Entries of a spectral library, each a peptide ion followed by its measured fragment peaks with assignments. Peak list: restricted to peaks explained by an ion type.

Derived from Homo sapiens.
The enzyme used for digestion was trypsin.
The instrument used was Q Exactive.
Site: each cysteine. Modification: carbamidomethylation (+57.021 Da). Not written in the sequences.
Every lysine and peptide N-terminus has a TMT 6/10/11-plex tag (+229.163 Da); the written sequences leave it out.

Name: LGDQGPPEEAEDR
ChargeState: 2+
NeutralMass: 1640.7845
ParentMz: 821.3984
ms2:
- peak_mz: 112.09
  int: 12.1
  assignment: "imm. R-NH3"
- peak_mz: 155.08
  int: 4.8
  assignment: "internal GP"
- peak_mz: 158.09
  int: 21.5
  assignment: "y1-NH3"
- peak_mz: 175.12
  int: 89.3
  assignment: "y1"
- peak_mz: 227.10
  int: 8.1
  assignment: "internal PE"
- peak_mz: 230.17
  int: 100.0
  assignment: "whole tag"
- peak_mz: 273.12
  int: 11.0
  assignment: "y2-NH3"
- peak_mz: 290.15
  int: 35.8
  assignment: "y2"
- peak_mz: 315.26
  int: 19.4
  assignment: "a1"
- peak_mz: 324.15
  int: 15.1
  assignment: "internal PPE"
- peak_mz: 343.25
  int: 16.4
  assignment: "b1"
- peak_mz: 356.15
  int: 7.6
  assignment: "internal PEE"
- peak_mz: 400.28
  int: 10.5
  assignment: "b2"
- peak_mz: 427.18
  int: 5.8
  assignment: "internal PEEA"
- peak_mz: 453.20
  int: 9.4
  assignment: "internal PPEE"
- peak_mz: 490.22
  int: 29.2
  assignment: "y4"
- peak_mz: 515.30
  int: 99.7
  assignment: "b3"
- peak_mz: 524.23
  int: 5.0
  assignment: "internal PPEEA"
- peak_mz: 615.37
  int: 9.3
  assignment: "a4"
- peak_mz: 619.27
  int: 19.3
  assignment: "y5"
- peak_mz: 643.36
  int: 24.2
  assignment: "b4"
- peak_mz: 672.39
  int: 5.7
  assignment: "a5"
- peak_mz: 700.38
  int: 61.3
  assignment: "b5"
- peak_mz: 797.43
  int: 6.9
  assignment: "b6"
- peak_mz: 845.36
  int: 9.4
  assignment: "y7"
- peak_mz: 925.39
  int: 6.1
  assignment: "y8-NH3"
- peak_mz: 942.41
  int: 15.4
  assignment: "y8"
- peak_mz: 999.43
  int: 17.3
  assignment: "y9"
- peak_mz: 1023.53
  int: 9.3
  assignment: "b8"
- peak_mz: 1109.49
  int: 9.1
  assignment: "y10-H2O"
- peak_mz: 1110.46
  int: 26.0
  assignment: "y10-NH3"
- peak_mz: 1127.49
  int: 31.6
  assignment: "y10"
- peak_mz: 1152.57
  int: 7.3
  assignment: "b9"
- peak_mz: 1299.54
  int: 13.3
  assignment: "y12"
Estimated confidence: near certain